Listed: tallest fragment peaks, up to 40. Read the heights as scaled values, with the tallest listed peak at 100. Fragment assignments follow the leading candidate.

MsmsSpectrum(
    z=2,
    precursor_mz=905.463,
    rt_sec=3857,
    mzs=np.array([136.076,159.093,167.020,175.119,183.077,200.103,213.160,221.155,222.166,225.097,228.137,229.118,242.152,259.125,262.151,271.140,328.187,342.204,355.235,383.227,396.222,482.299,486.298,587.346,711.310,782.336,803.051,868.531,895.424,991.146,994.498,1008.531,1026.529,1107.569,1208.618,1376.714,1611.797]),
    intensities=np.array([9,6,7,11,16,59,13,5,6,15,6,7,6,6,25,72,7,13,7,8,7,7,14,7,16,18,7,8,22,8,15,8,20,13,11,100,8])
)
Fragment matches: 175.119 = y1; 262.151 = y2; 711.310 = y6; 782.336 = y7; 895.424 = y8; 994.498 = y9; 1107.569 = y10; 1208.618 = y11; 1376.714 = y13; 200.103 = b2; 271.140 = b3; 183.077 = b2-NH3; 213.160 = internal LV; 383.227 = internal PATL; 482.299 = internal PATLV; 136.076 = imm(Y)
Top hit: AQAYPATLVIAGYNDSR, 0.99
Modified residues: none
Theoretical neutral mass: 1808.9057 Da
Bonds covered: 11 of 16
Precursor neutral mass: 1808.911 Da

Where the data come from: Proteolysis: trypsin. MS2 spectra: HCD, acquired on Q Exactive.